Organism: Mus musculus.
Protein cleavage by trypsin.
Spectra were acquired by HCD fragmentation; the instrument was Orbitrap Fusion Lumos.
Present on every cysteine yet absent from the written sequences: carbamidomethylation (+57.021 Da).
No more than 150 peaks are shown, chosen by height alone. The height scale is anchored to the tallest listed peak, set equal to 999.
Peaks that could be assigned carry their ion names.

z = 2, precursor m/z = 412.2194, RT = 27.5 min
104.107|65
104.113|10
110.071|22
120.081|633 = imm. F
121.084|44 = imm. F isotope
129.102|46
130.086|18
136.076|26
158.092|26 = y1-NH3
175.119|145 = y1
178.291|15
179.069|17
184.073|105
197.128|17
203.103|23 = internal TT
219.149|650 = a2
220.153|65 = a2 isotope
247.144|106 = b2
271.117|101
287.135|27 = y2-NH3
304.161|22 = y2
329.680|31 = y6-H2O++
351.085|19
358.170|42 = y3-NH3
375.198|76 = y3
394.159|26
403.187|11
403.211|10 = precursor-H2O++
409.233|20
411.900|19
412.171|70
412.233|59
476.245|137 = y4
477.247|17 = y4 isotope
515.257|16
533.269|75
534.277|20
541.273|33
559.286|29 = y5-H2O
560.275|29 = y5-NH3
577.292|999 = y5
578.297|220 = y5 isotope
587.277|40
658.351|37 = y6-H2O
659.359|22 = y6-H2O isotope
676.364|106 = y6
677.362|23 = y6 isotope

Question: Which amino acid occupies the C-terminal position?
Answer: Arginine, i.e. R.

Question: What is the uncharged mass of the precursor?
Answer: 822.424 Da, the result of (m/z minus 1.00728) times 2.

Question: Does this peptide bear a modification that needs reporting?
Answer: Negative.

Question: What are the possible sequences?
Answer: FVTTAER
Est. probability: 0.99

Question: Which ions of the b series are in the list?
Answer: b2.

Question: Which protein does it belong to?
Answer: Actin, alpha skeletal muscle (Acta1, P68134), residues 202 to 208 (shared; other genes: 4).